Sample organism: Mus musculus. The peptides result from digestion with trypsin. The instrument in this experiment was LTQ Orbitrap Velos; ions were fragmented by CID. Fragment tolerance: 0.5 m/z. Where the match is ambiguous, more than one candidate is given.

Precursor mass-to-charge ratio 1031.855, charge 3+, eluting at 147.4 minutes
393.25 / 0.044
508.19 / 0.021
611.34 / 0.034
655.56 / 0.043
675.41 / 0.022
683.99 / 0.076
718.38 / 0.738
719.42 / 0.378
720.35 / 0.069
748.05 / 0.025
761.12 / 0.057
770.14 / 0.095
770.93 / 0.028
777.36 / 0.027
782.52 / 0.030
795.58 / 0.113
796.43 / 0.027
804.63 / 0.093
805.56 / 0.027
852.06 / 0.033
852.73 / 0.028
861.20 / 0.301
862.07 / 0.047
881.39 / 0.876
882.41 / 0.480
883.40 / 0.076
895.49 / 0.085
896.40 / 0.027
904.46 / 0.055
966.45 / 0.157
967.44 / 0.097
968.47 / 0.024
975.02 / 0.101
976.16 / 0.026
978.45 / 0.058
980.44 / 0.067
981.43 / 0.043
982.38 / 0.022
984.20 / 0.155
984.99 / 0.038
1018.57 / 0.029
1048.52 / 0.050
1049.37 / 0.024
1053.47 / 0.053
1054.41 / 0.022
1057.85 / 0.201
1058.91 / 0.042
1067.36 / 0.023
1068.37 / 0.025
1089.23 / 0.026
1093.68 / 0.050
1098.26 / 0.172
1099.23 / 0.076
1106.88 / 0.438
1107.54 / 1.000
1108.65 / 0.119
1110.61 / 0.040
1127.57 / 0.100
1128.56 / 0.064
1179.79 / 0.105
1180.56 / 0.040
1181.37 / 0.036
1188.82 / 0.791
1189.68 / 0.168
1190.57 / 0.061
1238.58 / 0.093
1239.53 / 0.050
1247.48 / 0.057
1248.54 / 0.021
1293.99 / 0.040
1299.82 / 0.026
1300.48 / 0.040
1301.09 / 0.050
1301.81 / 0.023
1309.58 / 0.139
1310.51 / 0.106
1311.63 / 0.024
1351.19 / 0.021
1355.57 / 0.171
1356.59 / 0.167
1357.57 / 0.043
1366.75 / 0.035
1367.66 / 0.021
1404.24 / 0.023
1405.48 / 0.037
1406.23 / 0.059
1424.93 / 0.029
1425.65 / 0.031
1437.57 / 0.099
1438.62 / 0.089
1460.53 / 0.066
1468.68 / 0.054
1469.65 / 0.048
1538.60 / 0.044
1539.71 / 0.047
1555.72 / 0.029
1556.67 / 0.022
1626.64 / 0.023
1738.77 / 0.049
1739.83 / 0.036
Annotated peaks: 508.19 is y4+ | 718.38 is y6+ | 881.39 is y7+ | 980.44 is y8+ | 1127.57 is y9+ | 1355.57 is y10+ | 1468.68 is y11+ | 1555.72 is y12+ | 611.34 is b3+ | 895.49 is b6+ | 966.45 is b7+ | 1053.47 is b8+ | 1110.61 is b9+ | 1238.58 is b11+ | 1309.58 is b12+ | 1366.75 is b13+ | 1437.57 is b14+ | 770.14 is b15++ | 1738.77 is b17+ | 984.20 is b18++ | 1057.85 is b19++ | 1107.54 is b20++ | 1188.82 is b21++ | 804.63 is b16-H2O++ | 861.20 is b17-H2O++ | 975.02 is b18-H2O++ | 1098.26 is b20-H2O++ | 1179.79 is b21-H2O++ | 882.41 is y7+ M+1 | 896.40 is b6+ M+1 | 967.44 is b7+ M+1 | 981.43 is y8+ M+1 | 1054.41 is b8+ M+1 | 1128.56 is y9+ M+1 | 1239.53 is b11+ M+1 | 1310.51 is b12+ M+1 | 1356.59 is y10+ M+1 | 1367.66 is b13+ M+1 | 1438.62 is b14+ M+1 | 1469.65 is y11+ M+1 | 1556.67 is y12+ M+1 | 1739.83 is b17+ M+1
Likeliest peptide: [+229.1629]-YFAGNLASGGAAGATSLC[+125.0477]FVYPLDFAR
Chance of being right: 0.99
Elemental formula: C140[13C]4H210N33[15N]O40S; Matched intensity: 68%; Bond coverage: 17 of 26; Neutral mass: 3092.543 Da